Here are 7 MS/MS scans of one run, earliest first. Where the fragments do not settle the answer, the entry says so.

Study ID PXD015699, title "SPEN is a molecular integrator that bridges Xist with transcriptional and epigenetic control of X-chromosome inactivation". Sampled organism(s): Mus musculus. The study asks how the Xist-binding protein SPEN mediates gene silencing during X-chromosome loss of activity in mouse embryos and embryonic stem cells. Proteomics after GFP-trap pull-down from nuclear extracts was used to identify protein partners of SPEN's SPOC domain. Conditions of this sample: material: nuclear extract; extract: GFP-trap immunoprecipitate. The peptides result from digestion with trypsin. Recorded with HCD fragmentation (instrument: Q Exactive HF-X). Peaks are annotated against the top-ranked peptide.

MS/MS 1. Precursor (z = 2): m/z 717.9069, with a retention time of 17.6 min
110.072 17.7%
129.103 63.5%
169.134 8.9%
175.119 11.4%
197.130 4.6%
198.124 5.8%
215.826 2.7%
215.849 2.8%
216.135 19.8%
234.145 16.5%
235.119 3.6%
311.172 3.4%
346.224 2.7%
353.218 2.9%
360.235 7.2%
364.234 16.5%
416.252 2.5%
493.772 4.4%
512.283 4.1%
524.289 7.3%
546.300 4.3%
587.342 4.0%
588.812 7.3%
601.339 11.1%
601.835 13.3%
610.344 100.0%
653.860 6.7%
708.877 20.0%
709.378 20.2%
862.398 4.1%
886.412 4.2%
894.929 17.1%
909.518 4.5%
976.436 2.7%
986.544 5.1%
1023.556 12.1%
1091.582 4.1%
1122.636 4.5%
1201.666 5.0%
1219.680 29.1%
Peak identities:
- y1-H2O, 129.103
- internal PV-CO, 169.134
- internal PV, 197.130
- b2-H2O, 198.124
- b2, 216.135
- y2, 234.145
- internal PVN, 311.172
- y8++, 512.283
- b10++, 601.339
- y10-NH3++, 601.835
- y10++, 610.344
- y7, 909.518
- y8, 1023.556
- y9, 1122.636
- b10, 1201.666
- y10, 1219.680
Rank 1: SKPVNKDRYISK
Confidence: 0.90
Runners-up: none

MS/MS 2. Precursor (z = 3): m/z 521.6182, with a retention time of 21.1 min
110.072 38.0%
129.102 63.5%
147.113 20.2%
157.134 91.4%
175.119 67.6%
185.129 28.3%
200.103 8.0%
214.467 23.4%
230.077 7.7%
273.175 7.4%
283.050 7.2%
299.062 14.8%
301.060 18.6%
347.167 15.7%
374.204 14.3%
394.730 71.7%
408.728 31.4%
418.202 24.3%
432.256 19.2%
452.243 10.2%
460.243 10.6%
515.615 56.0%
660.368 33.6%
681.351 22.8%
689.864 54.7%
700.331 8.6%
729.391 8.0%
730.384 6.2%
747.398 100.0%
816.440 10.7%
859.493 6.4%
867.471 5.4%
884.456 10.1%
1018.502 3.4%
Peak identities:
- imm H, 110.072
- a2, 157.134
- y1, 175.119
- b2, 185.129
- y4++, 273.175
- y6++, 374.204
- b8++, 408.728
- y3, 432.256
- b9++, 452.243
- y12+++, 460.243
- parent-H2O+++, 515.615
- y5, 660.368
- y12-NH3++, 681.351
- y12++, 689.864
- y6-H2O, 729.391
- y6, 747.398
- b8, 816.440
- y7, 884.456
- b10, 1018.502
Rank 1: ALPRGSPHSDLKER
Confidence: 0.99
Runners-up: none

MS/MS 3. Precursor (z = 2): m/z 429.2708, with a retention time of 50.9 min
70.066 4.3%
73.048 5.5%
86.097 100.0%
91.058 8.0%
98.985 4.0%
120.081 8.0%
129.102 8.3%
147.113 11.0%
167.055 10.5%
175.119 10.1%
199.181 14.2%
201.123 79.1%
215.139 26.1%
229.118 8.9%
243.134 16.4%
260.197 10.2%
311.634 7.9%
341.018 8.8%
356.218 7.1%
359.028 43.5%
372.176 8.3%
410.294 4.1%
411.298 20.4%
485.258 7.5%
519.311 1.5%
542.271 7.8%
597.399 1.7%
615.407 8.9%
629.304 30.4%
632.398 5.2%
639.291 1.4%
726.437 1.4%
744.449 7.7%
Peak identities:
- imm L/I, 86.097
- y1-H2O, 129.102
- y1, 147.113
- a2, 215.139
- b2, 243.134
- y2, 260.197
- internal ELL, 356.218
- b3, 372.176
- b4, 485.258
- y5-H2O, 597.399
- y5, 615.407
- y6-H2O, 726.437
- y6, 744.449
Rank 1: LEELLIK
Confidence: 0.85
Runners-up: LEEILIK (prob. 0.10)
These differ only by I and L, which have the same mass.

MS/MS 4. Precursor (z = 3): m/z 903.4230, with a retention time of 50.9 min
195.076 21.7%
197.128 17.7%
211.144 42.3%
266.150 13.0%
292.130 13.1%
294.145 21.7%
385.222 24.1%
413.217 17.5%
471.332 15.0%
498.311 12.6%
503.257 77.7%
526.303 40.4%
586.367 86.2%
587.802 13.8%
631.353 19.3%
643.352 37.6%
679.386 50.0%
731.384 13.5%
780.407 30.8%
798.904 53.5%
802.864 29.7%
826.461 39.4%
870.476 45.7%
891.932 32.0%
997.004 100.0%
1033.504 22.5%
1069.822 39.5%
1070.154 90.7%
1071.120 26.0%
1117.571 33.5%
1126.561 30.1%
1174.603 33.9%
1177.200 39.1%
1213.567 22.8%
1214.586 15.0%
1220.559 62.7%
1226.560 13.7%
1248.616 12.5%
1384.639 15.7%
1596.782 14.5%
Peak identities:
- y5, 503.257
- y6, 631.353
- y9, 1033.504
- b10, 1213.567
- b12, 1384.639
Rank 1: DALQREEELEGNYQESWKPSGSR
Confidence: 0.60
Runners-up: none

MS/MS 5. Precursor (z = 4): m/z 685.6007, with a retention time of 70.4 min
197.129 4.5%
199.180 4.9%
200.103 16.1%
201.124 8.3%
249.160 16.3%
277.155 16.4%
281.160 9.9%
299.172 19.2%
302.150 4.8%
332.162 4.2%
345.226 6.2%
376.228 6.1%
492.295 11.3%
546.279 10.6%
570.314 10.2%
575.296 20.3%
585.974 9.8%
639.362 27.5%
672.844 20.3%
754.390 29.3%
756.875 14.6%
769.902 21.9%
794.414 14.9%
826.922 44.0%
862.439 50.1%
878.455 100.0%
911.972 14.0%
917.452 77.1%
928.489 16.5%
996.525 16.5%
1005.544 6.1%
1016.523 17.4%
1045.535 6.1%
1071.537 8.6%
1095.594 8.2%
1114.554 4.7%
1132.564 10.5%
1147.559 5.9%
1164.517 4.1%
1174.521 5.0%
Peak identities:
- b2, 201.124
- y3, 345.226
- y4, 492.295
- b10++, 570.314
- b17+++, 575.296
- y5, 639.362
- y6, 754.390
- b15++, 769.902
- b16++, 826.922
- b17++, 862.439
- b18++, 911.972
- y7, 917.452
- y8, 1016.523
- y21-H2O++, 1147.559
Rank 1: SLRAPREELSPASSGNAVYDFFIGR
Confidence: 0.90
Runners-up: none

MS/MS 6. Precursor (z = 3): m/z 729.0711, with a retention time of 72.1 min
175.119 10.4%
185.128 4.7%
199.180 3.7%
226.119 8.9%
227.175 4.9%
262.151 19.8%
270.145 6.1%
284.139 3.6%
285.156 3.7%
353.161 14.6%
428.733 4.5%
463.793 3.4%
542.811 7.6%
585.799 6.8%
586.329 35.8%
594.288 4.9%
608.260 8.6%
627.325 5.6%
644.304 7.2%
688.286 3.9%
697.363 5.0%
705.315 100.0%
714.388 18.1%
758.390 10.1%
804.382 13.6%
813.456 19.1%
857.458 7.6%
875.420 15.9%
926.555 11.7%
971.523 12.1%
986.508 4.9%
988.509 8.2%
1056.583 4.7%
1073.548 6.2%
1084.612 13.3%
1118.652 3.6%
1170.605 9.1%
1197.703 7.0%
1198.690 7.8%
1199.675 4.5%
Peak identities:
- y1, 175.119
- internal AI, 185.128
- internal IL-CO, 199.180
- internal AGP, 226.119
- internal IL, 227.175
- y2, 262.151
- y7++, 353.161
- b11++, 542.811
- y6, 608.260
- y7-NH3, 688.286
- y7, 705.315
- y8, 804.382
- y9, 875.420
- b10, 971.523
- y10, 988.509
- b11, 1084.612
- b12, 1197.703
Rank 1: IKVAGPNGYAILLAVPGSSDSR
Confidence: 0.90
Runners-up: none

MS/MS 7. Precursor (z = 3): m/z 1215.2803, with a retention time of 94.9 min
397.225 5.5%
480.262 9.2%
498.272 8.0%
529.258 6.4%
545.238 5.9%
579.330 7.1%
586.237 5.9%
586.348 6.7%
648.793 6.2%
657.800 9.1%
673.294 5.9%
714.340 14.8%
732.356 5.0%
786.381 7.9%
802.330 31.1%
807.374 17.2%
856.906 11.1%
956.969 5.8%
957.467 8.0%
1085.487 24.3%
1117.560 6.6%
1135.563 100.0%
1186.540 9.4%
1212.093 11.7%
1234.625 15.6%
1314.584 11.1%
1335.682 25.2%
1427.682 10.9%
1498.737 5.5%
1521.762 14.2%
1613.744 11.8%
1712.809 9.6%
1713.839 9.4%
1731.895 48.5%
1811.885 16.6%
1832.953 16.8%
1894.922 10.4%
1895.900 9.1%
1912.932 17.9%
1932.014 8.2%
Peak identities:
- internal PLW, 397.225
- internal TPLW, 498.272
- b12-H2O++, 648.793
- b12++, 657.800
- b6, 673.294
- b13++, 714.340
- internal PYTEQL, 732.356
- b7, 802.330
- b15++, 807.374
- b16++, 856.906
- b18++, 956.969
- b18++ isotope, 957.467
- b10, 1085.487
- y9-H2O, 1117.560
- y9, 1135.563
- b11, 1186.540
- y10, 1234.625
- b12, 1314.584
- y11, 1335.682
- b13, 1427.682
- y12, 1521.762
- b15, 1613.744
- b16, 1712.809
- y14, 1731.895
- b17, 1811.885
- y15, 1832.953
- b18-H2O, 1894.922
- b18-NH3, 1895.900
- b18, 1912.932
- y16, 1932.014
Rank 1: RQEGDSEPSVTQIADVVTPLWTVPYTEQLEQK
Confidence: 0.90
Runners-up: none